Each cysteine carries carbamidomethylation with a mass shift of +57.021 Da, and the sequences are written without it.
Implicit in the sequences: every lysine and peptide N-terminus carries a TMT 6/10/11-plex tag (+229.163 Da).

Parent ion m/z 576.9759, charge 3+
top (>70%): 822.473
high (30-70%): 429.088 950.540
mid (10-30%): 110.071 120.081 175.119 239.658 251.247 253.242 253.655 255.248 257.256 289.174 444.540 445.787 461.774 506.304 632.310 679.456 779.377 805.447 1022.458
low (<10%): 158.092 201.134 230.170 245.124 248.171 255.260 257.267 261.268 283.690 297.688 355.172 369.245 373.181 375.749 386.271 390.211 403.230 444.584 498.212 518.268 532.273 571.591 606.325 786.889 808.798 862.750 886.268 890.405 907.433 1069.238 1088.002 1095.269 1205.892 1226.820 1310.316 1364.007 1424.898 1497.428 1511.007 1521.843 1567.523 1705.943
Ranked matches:
* RHAIDQFNQQSR (secure, 99%)
PTMs: only the fixed ones; Calculated mass: 1727.9019 Da; Backbone bonds with an ion: 9 of 11; Residues the ladder does not order: H2-A3, Q10-S11
Labelled peaks: 175.119: y_1 | 390.211: y_3 | 518.268: y_4 | 632.310: y_5 | 779.377: y_6 | 907.433: y_7 | 1022.458: y_8 | 386.271: b_1 | 297.688: b_3++ | 822.473: b_5 | 950.540: b_6 | 606.325: b_8++ | 158.092: y_1-NH3 | 245.124: y_2-NH3 | 373.181: y_3-NH3 | 890.405: y_7-NH3 | 506.304: b_2-NH3 | 253.655: b_2-NH3++ | 289.174: b_3-NH3++ | 805.447: b_5-NH3 | 403.230: b_5-NH3++ | 110.071: imm(H) | 120.081: imm(F) | 230.170: tag ion

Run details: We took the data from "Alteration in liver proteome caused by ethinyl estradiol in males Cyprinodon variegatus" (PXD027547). The analysed material came from Cyprinodon variegatus. Conditions of this sample: run type: fraction series; material: liver; sex: male; TMT mix: 5 ethinyl estradiol 100 ng/L pools and 5 solvent control (DMSO) pools; time: 7 days exposure. Proteolysis was carried out with trypsin. Spectrometer: LTQ Orbitrap Elite.